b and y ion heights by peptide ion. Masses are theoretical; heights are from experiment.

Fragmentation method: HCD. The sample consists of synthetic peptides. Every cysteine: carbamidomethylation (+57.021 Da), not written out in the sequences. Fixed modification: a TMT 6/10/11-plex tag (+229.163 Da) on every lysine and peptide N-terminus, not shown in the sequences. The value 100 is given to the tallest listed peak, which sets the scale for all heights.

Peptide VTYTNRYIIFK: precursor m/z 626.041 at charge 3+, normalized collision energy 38
329.239 36 b1
376.276 100 y1
430.286 20 b2
482.774 43 b6++
523.344 93 y2
534.842 4 y6++
564.306 12 b7++
591.863 15 y7++
593.350 38 b3
620.848 12 b8++
636.428 72 y3
642.387 4 y8++
677.390 14 b9++
694.397 20 b4
723.919 9 y9++
749.512 28 y4
750.924 7 b10++
808.440 7 b5
912.576 21 y5

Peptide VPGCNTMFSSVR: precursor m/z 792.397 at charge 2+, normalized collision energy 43
175.119 73 y1
274.187 11 y2
329.239 100 b1
361.219 18 y3
448.251 16 y4
483.313 8 b3
595.320 14 y5
726.360 16 y6
757.386 11 b5
827.408 12 y7
858.434 14 b6
941.451 8 y8
989.475 6 b7
1101.482 10 y9
1158.503 16 y10
1255.556 83 y11
1409.675 4 b11

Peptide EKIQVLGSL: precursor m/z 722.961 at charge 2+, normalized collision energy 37
132.102 3 y1
219.134 6 y2
276.155 2 y3
359.213 4 b1
389.239 2 y4
479.310 100 b4++
528.845 80 b5++
585.387 48 b6++
613.897 35 b7++
657.413 17 b8++
716.471 5 b2
829.555 4 b3
957.613 10 b4
1056.682 5 b5
1086.708 1 y8
1169.766 1 b6

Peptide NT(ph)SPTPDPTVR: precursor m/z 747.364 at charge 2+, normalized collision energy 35
175.119 8 y1
344.213 6 b1
472.288 100 y4
525.227 5 b2
612.259 2 b3
684.367 2 y6
810.360 1 b5
882.468 4 y8
969.500 8 y9
1022.439 8 b7

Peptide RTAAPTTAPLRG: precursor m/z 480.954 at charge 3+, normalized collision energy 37
193.639 6 b1++
221.642 16 y4++
232.140 5 y2
244.163 10 b2++
279.682 14 b3++
315.200 21 b4++
345.224 7 y3
363.727 21 b5++
386.271 4 b1
406.735 7 y8++
414.250 21 b6++
442.277 83 y4
464.774 43 b7++
487.319 3 b2
500.293 78 b8++
513.314 55 y5
548.819 7 b9++
558.356 13 b3
605.361 10 b10++
614.362 100 y6
629.393 34 b4
715.410 75 y7
812.462 62 y8
827.494 5 b6
883.500 13 y9
928.541 5 b7
954.537 10 y10
999.578 9 b8
1055.584 8 y11

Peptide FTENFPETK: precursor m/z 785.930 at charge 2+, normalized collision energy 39
352.213 1 y4++
376.276 35 y1
377.239 45 b1
477.323 44 y2
478.286 22 b2
547.290 4 y7++
606.366 7 y3
607.329 39 b3
703.419 100 y4
721.372 65 b4
850.487 19 y5
868.440 29 b5
964.530 9 y6
965.493 3 b6
1093.573 5 y7
1094.536 6 b7
1194.620 7 y8

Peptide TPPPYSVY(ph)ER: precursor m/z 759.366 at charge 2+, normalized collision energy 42
175.119 55 y1
304.162 8 y2
331.218 100 b1
428.271 4 b2
448.681 1 y6++
497.208 19 y7++
545.734 47 y8++
547.191 13 y3
594.260 3 y9++
646.260 11 y4
733.292 33 y5
785.440 3 b5
872.472 4 b6
896.355 20 y6
971.540 2 b7
993.408 60 y7
1090.460 31 y8
1187.513 33 y9
1343.612 1 b9

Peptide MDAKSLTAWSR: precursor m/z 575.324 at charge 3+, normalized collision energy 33
175.119 31 y1
262.151 4 y2
361.211 7 b1
448.230 2 y3
452.770 9 b4++
476.238 46 b2
496.286 10 b5++
519.267 4 y4
547.275 2 b3
552.828 16 b6++
589.348 7 y8++
603.352 22 b7++
620.315 4 y5
624.867 100 y9++
638.870 57 b8++
682.380 15 y10++
731.910 16 b9++
733.399 2 y6
775.426 28 b10++
820.431 6 y7